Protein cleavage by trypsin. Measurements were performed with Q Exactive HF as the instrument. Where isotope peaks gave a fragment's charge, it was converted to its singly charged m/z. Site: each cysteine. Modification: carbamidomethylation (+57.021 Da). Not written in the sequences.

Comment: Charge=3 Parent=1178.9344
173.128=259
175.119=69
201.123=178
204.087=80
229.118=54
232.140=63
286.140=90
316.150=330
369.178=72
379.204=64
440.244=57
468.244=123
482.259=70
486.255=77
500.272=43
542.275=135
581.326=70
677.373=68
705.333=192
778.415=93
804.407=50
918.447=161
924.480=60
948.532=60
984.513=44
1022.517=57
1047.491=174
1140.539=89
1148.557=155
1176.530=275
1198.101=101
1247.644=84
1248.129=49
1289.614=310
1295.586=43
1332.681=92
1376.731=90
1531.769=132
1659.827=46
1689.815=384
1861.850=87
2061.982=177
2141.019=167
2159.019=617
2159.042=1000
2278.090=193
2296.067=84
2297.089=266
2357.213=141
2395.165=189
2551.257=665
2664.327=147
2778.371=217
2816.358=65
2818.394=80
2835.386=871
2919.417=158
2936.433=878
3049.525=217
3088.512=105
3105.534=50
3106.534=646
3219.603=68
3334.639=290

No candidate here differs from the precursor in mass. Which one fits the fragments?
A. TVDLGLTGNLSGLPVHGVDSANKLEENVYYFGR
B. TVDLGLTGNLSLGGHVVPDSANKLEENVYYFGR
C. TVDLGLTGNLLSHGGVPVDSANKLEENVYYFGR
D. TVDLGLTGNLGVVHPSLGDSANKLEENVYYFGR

D, TVDLGLTGNLGVVHPSLGDSANKLEENVYYFGR. Matched b and y ions: 25 for A, 25 for B, 25 for C and 34 for D.

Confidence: 99%
Fragment assignments: 175.119 = y1, 232.140 = y2, 379.204 = y3, 542.275 = y4, 705.333 = y5, 804.407 = y6, 918.447 = y7, 1047.491 = y8, 1176.530 = y9, 1289.614 = y10, 1531.769 = y12, 1689.815 = y14, 1861.850 = y16, 2061.982 = y18, 2159.042 = y19, 2296.067 = y20, 1148.557 = y20++, 2395.165 = y21, 1198.101 = y21++, 1247.644 = y22++, 2551.257 = y23, 2664.327 = y24, 1332.681 = y24++, 2778.371 = y25, 2835.386 = y26, 2936.433 = y27, 3049.525 = y28, 3106.534 = y29, 3219.603 = y30, 3334.639 = y31, 201.123 = b2, 316.150 = b3, 486.255 = b5, 1376.731 = b14, 2141.019 = y19-H2O, 2278.090 = y20-H2O, 2818.394 = y26-NH3, 2919.417 = y27-NH3, 3088.512 = y29-H2O, 468.244 = b5-H2O, 581.326 = b6-H2O, 173.128 = a2, 229.118 = DL internal, 286.140 = DLG internal, 500.272 = KLEE internal